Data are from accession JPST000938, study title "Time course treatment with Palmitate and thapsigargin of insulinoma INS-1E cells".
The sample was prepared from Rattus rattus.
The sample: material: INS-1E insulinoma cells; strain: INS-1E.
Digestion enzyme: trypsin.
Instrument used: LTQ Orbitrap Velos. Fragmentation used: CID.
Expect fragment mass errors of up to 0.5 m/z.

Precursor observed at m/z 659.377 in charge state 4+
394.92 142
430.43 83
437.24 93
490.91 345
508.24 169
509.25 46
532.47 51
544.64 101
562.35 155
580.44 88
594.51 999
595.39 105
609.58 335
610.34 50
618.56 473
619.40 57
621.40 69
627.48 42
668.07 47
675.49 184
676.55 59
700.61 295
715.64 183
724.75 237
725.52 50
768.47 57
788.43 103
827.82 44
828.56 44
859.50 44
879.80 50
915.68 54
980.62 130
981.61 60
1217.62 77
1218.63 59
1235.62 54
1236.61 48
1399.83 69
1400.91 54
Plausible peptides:
1. [iTRAQ8plex]-GTVLLADNVIVPGTPDFLAYVR (99%)
Mods: an iTRAQ 8-plex tag on the N-terminus
Molecular formula: C115[13C]7H196N29[15N]O34
Share of listed intensity explained: 84%
Cleavages seen: 12 of 21
Source protein: Catechol O-methyltransferase (Comt, P22734)
Measured neutral mass: 2633.479 Da
Residues the ladder does not order: G1-V3, D7-V9, P12-T14, P15-D16, Y20-R22
Ion assignments:
b5^2	394.92
b6^2	430.43
y3	437.24
y8^2	490.91
y4	508.24
y4 isotope	509.25
b3	562.35
b9^2	594.51
y11-H2O^2	609.58
y11^2	618.56
y5	621.40
y12^2	668.07
b4	675.49
b4 isotope	676.55
b11^2	700.61
y13-H2O^2	715.64
y13^2	724.75
y6	768.47
b5	788.43
b6	859.50
y8 or y18^2	980.62
y11-H2O	1217.62
y11	1235.62
y11 isotope	1236.61
b11	1399.83
b11 isotope	1400.91